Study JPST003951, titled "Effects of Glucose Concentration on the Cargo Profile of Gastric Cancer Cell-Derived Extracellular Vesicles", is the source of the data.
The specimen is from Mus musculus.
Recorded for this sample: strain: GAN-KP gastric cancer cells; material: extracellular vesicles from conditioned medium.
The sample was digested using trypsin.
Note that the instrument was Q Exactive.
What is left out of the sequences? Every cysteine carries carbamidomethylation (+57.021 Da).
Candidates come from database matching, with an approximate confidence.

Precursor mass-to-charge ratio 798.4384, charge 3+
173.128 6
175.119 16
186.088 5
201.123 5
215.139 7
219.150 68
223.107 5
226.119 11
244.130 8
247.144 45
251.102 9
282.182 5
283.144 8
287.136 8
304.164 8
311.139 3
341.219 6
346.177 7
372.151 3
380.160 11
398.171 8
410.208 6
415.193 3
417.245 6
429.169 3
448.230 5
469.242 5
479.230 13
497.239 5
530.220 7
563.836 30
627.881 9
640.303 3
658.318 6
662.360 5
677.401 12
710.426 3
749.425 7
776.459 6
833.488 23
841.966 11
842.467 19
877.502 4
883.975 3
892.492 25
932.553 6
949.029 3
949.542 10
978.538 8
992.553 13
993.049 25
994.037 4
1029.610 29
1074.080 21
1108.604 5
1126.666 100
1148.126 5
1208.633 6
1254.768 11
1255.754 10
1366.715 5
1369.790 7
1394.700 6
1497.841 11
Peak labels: 173.13 is internal-SI-CO, 175.12 is y1, 186.09 is internal-GQ, 201.12 is internal-SI, 215.14 is internal-IT, 219.15 is a2, 223.11 is internal-YS-CO, 244.13 is internal-DK, 247.14 is b2, 251.10 is internal-YS, 283.14 is internal-FY-CO, 287.14 is y2-NH3, 304.16 is y2, 311.14 is internal-FY, 372.15 is internal-QGAD, 380.16 is internal-FYS-H2O, 398.17 is internal-FYS, 410.21 is b3, 417.25 is y3, 469.24 is a4, 479.23 is b4-H2O, 497.24 is b4, 563.84 is y10++, 627.88 is y11++, 677.40 is y5, 749.43 is y14++, 776.46 is y6, 833.49 is y7, 841.97 is y16++, 842.47 is y16++ 13C, 883.98 is y17-NH3++, 892.49 is y17++, 932.55 is y8, 949.03 is y18++, 992.55 is y19++, 993.05 is y19++ 13C, 1029.61 is y9, 1074.08 is y20++, 1126.67 is y10, 1254.77 is y11, 1369.79 is y12, 1497.84 is y14
Proposed peptide: VFYSITGQGADKPPVGVFIIER (secure)
Modified residues: none
Elemental formula: C112H173N27O31
Share of listed intensity explained: 83%
Source protein: Cadherin-1 (Cdh1, P09803)